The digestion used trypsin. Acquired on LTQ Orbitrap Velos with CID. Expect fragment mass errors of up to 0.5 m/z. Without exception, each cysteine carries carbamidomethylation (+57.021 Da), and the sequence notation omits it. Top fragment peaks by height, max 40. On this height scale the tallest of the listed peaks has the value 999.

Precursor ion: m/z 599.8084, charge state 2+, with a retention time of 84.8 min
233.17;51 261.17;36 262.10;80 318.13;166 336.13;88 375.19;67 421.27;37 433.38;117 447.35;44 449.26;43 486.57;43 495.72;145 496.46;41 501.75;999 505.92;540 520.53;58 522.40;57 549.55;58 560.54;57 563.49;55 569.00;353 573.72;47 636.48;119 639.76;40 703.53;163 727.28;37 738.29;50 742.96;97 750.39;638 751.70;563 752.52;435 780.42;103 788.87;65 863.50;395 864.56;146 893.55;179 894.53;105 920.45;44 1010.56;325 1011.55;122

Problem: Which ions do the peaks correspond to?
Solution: 262.10 [y2], 375.19 [y3], 522.40 [y4], 636.48 [y5], 750.39 [y6], 863.50 [y7], 1010.56 [y8], 505.92 [y8^2], 549.55 [y9^2], 336.13 [b3], 449.26 [b4], 563.49 [b5], 318.13 [b3-H2O], 920.45 [b8-NH3], 421.27 [a4], 864.56 [y7 13C], 1011.55 [y8 13C]

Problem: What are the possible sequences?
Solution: TSFINNFLDK
Estimated confidence: confident
Not ruled out: none found